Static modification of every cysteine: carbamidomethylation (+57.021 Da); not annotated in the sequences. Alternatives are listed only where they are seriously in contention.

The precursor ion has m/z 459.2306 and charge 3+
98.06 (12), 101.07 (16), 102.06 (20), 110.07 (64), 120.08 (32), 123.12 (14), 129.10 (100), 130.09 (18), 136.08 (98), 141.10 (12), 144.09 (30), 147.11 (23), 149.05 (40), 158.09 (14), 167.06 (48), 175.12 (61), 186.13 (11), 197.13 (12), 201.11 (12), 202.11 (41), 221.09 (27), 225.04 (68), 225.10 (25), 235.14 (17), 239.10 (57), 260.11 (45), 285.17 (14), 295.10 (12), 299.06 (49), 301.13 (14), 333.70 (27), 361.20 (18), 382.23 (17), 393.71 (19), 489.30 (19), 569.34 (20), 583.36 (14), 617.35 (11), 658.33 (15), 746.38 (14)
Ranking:
1. YHDTELQKWR, probability 99%
Modifications: none | Chemical formula: C62H90N18O18 | Bond coverage: 5 of 9 | Protein: Protein Aster-B (Gramd1b, Q80TI0) | Protein positions: 688-697 | Taxon: Mus musculus | Precursor neutral mass: 1374.670 Da | Residues whose order the peaks leave open: Y1-H2, D3-L6
Fragment annotation:
101.07: Q immonium
102.06: E immonium
110.07: H immonium
136.08: Y immonium
158.09: y1-NH3
175.12: y1
301.13: b2
361.20: y2
489.30: y3
617.35: y4

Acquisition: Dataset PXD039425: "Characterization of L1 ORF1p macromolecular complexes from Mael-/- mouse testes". The sample analysed here came from Mus musculus. Conditions of this sample: strain: C57BL/6; material: testis extract; genotype: Mael knockout; time: 3 months of age; treatment: anti-ORF1p immunoprecipitation; rnase treatment: none. Cleaved with trypsin. Precursors were fragmented using HCD; instrument: Q Exactive.